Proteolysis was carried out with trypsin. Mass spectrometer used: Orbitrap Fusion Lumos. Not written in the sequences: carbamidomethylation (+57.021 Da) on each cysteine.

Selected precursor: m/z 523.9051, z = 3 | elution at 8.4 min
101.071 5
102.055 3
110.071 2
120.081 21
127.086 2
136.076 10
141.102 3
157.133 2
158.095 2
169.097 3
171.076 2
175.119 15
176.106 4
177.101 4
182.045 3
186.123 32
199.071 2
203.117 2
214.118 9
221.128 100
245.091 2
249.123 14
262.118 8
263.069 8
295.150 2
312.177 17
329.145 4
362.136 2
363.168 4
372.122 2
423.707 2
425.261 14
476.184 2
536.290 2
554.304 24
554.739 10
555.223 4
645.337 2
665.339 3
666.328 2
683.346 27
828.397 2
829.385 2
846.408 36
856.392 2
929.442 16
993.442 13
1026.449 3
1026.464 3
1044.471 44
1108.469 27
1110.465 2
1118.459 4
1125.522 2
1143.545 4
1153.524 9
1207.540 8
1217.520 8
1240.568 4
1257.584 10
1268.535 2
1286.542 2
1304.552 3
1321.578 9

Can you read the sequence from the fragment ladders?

In neutral form, the 3+ precursor at m/z 523.9051 has a mass of 1568.693 Da.

y series (read from the C-terminus; start 19.018, water plus a proton):
y1 175.119: +156.101 = R
y2 312.177: +137.058 = H
y3 425.261: +113.084 = L/I
y4 554.304: +129.043 = E
y5 683.346: +129.042 = E
y6 846.408: +163.062 = Y
y7 993.442: +147.034 = M(+15.99)
y8 1108.469: +115.027 = D
y9 1207.540: +99.071 = V
y10 1321.578: +114.038 = N
From the last y ion up to MH+: 248.12 = maybe F + T; order not shown

The b ions, taken from the N-terminus, build up from a proton (1.007):
b2 249.123: +248.116 = maybe F + T; order not shown
b3 363.168: +114.045 = N

These singly charged ions give only part of the sequence: <248.116>NVDM[Oxidation]YEELHR. Any L could be I.

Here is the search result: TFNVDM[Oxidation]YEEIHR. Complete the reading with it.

The gap of 248.116 is TF, calculated 248.116.
Total: 1568.693 Da calculated, 1568.693 Da from the precursor.

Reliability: high
Labelled peaks: 221.128 -> a2 | 1044.471 -> y8-CH4SO | 846.408 -> y6 | 186.123 -> int. NV-CO | 1108.469 -> y8 | 683.346 -> y5 | 554.304 -> y4 | 120.081 -> F immonium | 312.177 -> y2 | 929.442 -> y7-CH4SO | 175.119 -> y1 | 249.123 -> b2 | 425.261 -> y3 | 993.442 -> y7 | 1257.584 -> y10-CH4SO | 554.739 -> y8^2+ | 136.076 -> Y immonium | 1321.578 -> y10 | 214.118 -> int. NV | 1207.540 -> y9 | 262.118 -> int. FN | 263.069 -> int. DM[Oxidation] | 1143.545 -> y9-CH4SO | 363.168 -> b3 | 329.145 -> int. NVD | 665.339 -> y5-H2O | 1304.552 -> y10-NH3 | 102.055 -> E immonium | 362.136 -> int. VDM[Oxidation] | 476.184 -> int. NVDM[Oxidation] | 110.071 -> H immonium | 828.397 -> y6-H2O | 536.290 -> y4-H2O | 295.150 -> y2-NH3 | 829.385 -> y6-NH3 | 423.707 -> y6^2+